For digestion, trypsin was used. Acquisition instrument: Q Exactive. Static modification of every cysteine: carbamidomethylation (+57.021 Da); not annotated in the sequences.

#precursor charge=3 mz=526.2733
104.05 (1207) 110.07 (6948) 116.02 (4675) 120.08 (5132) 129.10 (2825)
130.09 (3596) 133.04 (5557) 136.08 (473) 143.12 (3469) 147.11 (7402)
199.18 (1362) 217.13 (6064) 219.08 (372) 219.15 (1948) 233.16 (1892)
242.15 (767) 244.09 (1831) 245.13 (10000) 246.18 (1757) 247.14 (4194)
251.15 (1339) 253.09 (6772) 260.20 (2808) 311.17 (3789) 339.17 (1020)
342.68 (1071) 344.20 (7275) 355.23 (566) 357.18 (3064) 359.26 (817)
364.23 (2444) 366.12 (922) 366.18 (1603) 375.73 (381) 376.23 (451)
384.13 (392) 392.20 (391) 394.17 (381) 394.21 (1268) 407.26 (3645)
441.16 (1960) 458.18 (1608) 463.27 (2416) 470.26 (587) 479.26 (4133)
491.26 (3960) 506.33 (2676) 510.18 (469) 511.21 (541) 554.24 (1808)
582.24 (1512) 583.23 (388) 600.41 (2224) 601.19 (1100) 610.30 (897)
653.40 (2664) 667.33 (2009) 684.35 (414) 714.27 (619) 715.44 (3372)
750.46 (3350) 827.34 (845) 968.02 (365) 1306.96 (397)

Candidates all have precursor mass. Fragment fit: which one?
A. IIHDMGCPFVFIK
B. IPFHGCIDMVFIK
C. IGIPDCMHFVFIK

IIHDMGCPFVFIK, option A. Matching b and y ions: 11 for A, 5 for B and 5 for C.

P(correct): 99%
Marked peaks: 147.11 is y1; 260.20 is y2; 407.26 is y3; 506.33 is y4; 653.40 is y5; 750.46 is y6; 375.73 is y6++; 364.23 is b3; 479.26 is b4; 610.30 is b5; 667.33 is b6; 129.10 is y1-H2O; 130.09 is y1-NH3; 199.18 is a2; 344.20 is internal PFV; 366.18 is internal IHD; 384.13 is internal HDM; 394.21 is internal FVF; 441.16 is internal HDMG; 491.26 is internal PFVF; 104.05 is immonium M; 110.07 is immonium H; 120.08 is immonium F; 133.04 is immonium C(cam)